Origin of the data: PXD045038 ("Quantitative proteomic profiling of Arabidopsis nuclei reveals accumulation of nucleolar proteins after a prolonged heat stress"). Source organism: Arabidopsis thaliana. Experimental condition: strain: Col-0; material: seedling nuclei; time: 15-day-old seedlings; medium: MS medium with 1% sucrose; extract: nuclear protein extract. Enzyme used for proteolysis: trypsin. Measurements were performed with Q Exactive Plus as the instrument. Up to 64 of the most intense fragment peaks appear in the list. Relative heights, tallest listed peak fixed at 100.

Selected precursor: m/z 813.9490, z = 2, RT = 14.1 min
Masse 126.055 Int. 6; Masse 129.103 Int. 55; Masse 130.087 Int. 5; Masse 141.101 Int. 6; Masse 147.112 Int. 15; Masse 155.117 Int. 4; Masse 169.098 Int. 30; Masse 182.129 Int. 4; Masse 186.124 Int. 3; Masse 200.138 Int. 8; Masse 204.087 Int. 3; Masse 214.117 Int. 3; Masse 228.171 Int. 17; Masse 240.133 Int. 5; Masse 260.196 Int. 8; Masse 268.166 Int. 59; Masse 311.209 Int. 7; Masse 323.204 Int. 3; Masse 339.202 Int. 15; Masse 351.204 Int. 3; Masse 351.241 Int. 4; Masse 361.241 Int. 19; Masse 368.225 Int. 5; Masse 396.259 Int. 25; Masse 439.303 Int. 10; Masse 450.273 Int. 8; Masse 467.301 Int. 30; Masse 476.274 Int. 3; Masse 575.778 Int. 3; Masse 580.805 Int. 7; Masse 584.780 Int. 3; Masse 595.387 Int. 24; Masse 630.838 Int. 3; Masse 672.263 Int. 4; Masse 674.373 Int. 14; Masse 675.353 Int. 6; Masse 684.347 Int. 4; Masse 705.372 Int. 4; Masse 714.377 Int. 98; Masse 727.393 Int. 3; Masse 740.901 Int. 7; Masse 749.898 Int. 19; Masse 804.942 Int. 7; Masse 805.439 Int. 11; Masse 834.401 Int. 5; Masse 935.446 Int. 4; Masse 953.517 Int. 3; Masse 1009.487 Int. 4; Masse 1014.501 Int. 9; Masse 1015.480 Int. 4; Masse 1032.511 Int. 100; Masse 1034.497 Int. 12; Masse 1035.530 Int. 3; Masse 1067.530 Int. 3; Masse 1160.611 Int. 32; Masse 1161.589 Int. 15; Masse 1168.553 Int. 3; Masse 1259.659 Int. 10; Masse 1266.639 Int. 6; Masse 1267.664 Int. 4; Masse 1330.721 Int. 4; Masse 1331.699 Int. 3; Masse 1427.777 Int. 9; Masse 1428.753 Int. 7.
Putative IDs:
1) KAPAVKPTC[+57.0215]PTDTLK	near certain, 99%
Elemental formula: C71H123N19O22S
Explained intensity: 88%
From protein: At2g45180 (At2g45180, Q42044)
Order taken from the database: P10-T11
Annotation: 147.112 is y1, 260.196 is y2, 361.241 is y3, 476.274 is y4, 674.373 is y6, 834.401 is y7, 935.446 is y8, 1032.511 is y9, 1160.611 is y10, 580.805 is y10^2, 1259.659 is y11, 1330.721 is y12, 1427.777 is y13, 714.377 is y13^2, 749.898 is y14^2, 200.138 is b2, 368.225 is b4, 467.301 is b5, 595.387 is b6, 953.517 is b9, 1266.639 is b12, 684.347 is b13^2, 740.901 is b14^2, 129.103 is y1-H2O, 130.087 is y1-NH3, 1014.501 is y9-H2O, 1015.480 is y9-NH3, 705.372 is y13-H2O^2, 182.129 is b2-H2O, 351.204 is b4-NH3, 450.273 is b5-NH3, 675.353 is b13-H2O^2, 439.303 is a5, 804.942 is precursor-H2O^2, 805.439 is precursor-NH3^2, 141.101 is internal AP-CO, 169.098 is internal AP, 228.171 is internal VK, 240.133 is internal APA, 268.166 is internal PAV, 339.202 is internal APAV, 396.259 is internal PAVK, 672.263 is internal PTC[+57.0215]PTD